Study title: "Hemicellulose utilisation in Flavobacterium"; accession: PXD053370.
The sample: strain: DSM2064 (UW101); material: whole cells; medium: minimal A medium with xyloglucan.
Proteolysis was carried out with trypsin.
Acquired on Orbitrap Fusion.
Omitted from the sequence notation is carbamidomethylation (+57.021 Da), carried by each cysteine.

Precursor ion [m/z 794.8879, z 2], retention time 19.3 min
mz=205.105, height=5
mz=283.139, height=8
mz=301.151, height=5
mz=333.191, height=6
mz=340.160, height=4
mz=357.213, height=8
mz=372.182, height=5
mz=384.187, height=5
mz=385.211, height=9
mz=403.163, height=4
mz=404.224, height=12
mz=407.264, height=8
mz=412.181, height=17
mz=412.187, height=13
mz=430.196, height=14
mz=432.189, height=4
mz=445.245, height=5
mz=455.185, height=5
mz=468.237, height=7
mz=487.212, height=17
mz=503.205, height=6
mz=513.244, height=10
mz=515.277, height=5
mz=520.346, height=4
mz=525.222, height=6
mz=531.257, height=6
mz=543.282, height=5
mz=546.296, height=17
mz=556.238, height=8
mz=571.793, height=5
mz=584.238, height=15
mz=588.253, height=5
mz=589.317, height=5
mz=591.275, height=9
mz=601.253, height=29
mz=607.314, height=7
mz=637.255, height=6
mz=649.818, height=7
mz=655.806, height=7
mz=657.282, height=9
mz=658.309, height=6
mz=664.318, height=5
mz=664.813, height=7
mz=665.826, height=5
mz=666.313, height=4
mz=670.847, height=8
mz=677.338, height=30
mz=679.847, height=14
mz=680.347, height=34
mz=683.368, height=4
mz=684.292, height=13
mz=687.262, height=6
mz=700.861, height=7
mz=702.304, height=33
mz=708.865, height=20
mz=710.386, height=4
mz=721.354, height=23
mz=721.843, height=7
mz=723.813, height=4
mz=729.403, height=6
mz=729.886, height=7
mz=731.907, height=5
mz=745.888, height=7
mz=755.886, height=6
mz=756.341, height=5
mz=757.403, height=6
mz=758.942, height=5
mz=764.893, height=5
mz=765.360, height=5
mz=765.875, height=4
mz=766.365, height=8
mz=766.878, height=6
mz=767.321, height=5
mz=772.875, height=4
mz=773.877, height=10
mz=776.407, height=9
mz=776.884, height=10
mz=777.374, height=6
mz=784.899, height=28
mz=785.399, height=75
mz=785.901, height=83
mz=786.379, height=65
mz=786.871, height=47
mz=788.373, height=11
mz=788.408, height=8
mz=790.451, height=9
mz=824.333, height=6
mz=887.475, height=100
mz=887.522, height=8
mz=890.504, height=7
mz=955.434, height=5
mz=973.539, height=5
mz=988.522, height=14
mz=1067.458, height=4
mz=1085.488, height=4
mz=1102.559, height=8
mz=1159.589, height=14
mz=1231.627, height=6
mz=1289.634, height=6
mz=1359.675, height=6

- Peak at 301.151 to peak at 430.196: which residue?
  The interval measures 129.045 and matches glutamate (E), residue mass 129.043.

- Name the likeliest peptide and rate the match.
  GDKEGNTPLMAAASAR 99%

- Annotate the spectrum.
  333.191: y3 +SAR
404.224: y4 +A
546.296: y6 +AA
677.338: y7 +M
887.475: y9 +PL
988.522: y10 +T
1102.559: y11 +N
1159.589: y12 +G
708.865: y14^2+ +KE
301.151: b3 +GDK
430.196: b4 +E
487.212: b5 +G
601.253: b6 +N
702.304: b7 +T
543.282: y11-17^2+
571.793: y12-17^2+
283.139: b3-18
412.181: b4-18
584.238: b6-17
684.292: b7-18
513.244: b10-18^2+
786.379: precursor-17^2+